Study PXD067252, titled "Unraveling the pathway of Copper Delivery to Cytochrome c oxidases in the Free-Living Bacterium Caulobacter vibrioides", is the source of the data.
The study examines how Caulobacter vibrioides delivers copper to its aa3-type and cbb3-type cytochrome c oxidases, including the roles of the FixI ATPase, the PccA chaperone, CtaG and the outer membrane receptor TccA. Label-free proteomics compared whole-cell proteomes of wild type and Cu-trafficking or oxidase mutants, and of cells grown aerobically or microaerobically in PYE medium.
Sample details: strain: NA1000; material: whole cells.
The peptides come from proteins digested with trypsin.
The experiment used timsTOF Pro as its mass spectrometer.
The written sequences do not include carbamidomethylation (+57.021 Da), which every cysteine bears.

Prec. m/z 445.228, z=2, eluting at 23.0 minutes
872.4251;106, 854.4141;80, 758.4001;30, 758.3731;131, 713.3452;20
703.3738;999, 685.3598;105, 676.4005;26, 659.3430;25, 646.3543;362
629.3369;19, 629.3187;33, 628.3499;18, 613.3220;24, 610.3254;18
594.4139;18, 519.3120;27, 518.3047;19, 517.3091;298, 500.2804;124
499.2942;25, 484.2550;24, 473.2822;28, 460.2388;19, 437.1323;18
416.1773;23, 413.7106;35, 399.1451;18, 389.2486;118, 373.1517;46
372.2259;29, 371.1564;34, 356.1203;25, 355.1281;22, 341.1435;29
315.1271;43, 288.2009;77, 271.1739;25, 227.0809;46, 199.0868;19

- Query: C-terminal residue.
  R = arginine.

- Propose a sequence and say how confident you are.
  WGEQTLR (99%)

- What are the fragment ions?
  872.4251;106 none, 854.4141;80 none, 758.4001;30 none, 758.3731;131 none, 713.3452;20 none
703.3738;999 y6, 685.3598;105 y6-H2O, 676.4005;26 none, 659.3430;25 none, 646.3543;362 y5
629.3369;19 none, 629.3187;33 y5-NH3, 628.3499;18 y5-H2O, 613.3220;24 none, 610.3254;18 none
594.4139;18 none, 519.3120;27 none, 518.3047;19 none, 517.3091;298 y4, 500.2804;124 y4-NH3
499.2942;25 y4-H2O, 484.2550;24 none, 473.2822;28 none, 460.2388;19 none, 437.1323;18 none
416.1773;23 int. GEQT, 413.7106;35 none, 399.1451;18 none, 389.2486;118 y3, 373.1517;46 b3
372.2259;29 y3-NH3, 371.1564;34 none, 356.1203;25 none, 355.1281;22 none, 341.1435;29 none
315.1271;43 int. GEQ, 288.2009;77 y2, 271.1739;25 y2-NH3, 227.0809;46 none, 199.0868;19 none

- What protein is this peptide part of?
  DNA recombination protein RmuC homolog (CCNA_00272, A0A0H3C465), residues 168 to 174.

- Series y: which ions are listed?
  y2, y3, y4, y5 and y6.